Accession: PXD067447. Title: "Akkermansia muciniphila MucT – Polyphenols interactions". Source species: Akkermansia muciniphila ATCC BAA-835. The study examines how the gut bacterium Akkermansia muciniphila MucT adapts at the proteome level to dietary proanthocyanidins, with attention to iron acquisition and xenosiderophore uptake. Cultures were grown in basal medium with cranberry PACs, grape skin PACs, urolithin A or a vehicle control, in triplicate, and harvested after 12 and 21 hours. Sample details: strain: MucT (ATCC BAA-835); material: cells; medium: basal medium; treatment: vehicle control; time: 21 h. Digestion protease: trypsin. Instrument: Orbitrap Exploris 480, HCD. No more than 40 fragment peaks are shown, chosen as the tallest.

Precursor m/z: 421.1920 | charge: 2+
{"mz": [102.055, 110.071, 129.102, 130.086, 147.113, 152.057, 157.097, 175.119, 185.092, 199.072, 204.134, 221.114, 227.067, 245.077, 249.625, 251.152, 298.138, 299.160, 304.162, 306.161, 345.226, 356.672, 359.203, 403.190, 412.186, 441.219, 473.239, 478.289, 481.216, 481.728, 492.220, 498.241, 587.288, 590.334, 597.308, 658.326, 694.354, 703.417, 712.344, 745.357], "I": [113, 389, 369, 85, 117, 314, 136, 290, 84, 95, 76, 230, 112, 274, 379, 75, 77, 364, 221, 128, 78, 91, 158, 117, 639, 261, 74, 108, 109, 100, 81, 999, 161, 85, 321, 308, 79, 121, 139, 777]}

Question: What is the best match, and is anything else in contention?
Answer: EDVGHER (prob. 90%)

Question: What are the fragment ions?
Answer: 175.119 y1; 304.162 y2; 441.219 y3; 498.241 y4; 249.625 y4 2+; 597.308 y5; 299.160 y5 2+; 712.344 y6; 356.672 y6 2+; 245.077 b2; 481.216 y4-NH3; 227.067 b2-H2O; 102.055 a1; 412.186 parent-H2O 2+; 129.102 int. VG-CO; 157.097 int. VG; 110.071 immonium H

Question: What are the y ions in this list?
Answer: y1, y2, y3, y4, y5 and y6.